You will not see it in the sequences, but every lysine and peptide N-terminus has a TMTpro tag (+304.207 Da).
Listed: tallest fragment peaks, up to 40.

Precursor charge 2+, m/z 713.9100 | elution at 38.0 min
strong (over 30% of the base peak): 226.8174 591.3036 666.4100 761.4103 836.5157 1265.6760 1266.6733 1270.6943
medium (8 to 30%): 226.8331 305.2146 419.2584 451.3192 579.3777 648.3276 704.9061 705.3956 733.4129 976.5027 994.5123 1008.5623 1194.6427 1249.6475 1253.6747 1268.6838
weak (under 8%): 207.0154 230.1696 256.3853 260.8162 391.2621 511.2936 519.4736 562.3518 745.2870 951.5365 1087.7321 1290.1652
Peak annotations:
666.4100  y(3)
591.3036  b(3)
836.5157  y(5)
761.4103  b(5)
451.3192  y(1)
1008.5623  y(7)
704.9061  parent-H2O^2
705.3956  parent-NH3^2
419.2584  b(1)
305.2146  intact tag
648.3276  b(4)
976.5027  b(7)
579.3777  y(2)
733.4129  a(5)
391.2621  a(1)
951.5365  y(6)
562.3518  y(2)-NH3
Suggested sequence: NGDGISQK (confidence 80%); or NGDGLSQK (confidence 20%)

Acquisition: Sample species: Bdellovibrio bacteriovorus HD100. Recorded for this sample: strain: HD100 and K-12 MG1655; material: cell pellet; genotype: wild type; medium: Ca/HEPES buffer. Digest: trypsin. MS used: Orbitrap Fusion Lumos.